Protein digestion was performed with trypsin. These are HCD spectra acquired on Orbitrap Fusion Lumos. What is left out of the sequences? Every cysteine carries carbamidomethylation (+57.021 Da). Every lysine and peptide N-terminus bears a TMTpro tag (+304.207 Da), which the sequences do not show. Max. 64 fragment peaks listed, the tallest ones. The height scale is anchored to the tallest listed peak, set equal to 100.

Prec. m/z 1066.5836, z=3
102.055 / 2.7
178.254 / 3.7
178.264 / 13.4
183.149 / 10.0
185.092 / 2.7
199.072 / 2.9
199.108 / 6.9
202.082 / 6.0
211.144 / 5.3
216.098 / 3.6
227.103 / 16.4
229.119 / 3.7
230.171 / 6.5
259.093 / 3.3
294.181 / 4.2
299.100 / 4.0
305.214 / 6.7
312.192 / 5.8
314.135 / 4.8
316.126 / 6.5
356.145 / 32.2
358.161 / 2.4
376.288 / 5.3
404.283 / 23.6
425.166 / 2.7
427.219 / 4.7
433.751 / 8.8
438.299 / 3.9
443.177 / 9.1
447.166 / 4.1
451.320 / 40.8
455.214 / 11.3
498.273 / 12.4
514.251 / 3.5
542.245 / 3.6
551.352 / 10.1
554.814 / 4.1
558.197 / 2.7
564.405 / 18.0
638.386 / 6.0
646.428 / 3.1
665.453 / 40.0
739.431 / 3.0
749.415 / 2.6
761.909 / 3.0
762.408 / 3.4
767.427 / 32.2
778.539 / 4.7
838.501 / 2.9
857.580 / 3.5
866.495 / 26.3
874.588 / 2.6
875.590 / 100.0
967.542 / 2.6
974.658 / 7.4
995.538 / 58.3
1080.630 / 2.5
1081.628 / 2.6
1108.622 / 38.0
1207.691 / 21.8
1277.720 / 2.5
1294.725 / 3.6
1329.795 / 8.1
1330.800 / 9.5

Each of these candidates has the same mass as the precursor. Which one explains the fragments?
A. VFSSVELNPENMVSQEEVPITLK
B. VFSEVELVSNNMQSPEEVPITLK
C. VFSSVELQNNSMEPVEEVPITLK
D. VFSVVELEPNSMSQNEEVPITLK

Option B, VFSEVELVSNNMQSPEEVPITLK. The b and y ions that match come to 11 for A, 17 for B, 10 for C and 11 for D.

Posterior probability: 99%
Peak assignments: 102.055 -> imm E, 183.149 -> internal PI-CO, 185.092 -> internal SP, 199.108 -> internal PE-CO, 202.082 -> internal SN, 211.144 -> internal PI, 216.098 -> internal QS, 227.103 -> internal PE, 229.119 -> internal EV, 259.093 -> internal EE, 294.181 -> internal PIT-H2O, 305.214 -> whole tag, 312.192 -> internal PIT, 314.135 -> internal SPE, 316.126 -> internal SNN, 356.145 -> internal PEE, 358.161 -> internal EVE, 376.288 -> a1, 404.283 -> b1, 438.299 -> y5++, 443.177 -> internal SPEE, 447.166 -> internal SNNM, 451.320 -> y1, 455.214 -> internal PEEV, 551.352 -> b2, 564.405 -> y2, 638.386 -> b3, 665.453 -> y3, 739.431 -> a4, 749.415 -> b4-H2O, 767.427 -> b4, 778.539 -> y4, 838.501 -> a5, 857.580 -> y5-H2O, 866.495 -> b5, 875.590 -> y5, 967.542 -> a6, 974.658 -> y6, 995.538 -> b6, 1080.630 -> a7, 1081.628 -> a7 isotope, 1108.622 -> b7, 1207.691 -> b8, 1294.725 -> b9, 1329.795 -> y9, 1330.800 -> y9 isotope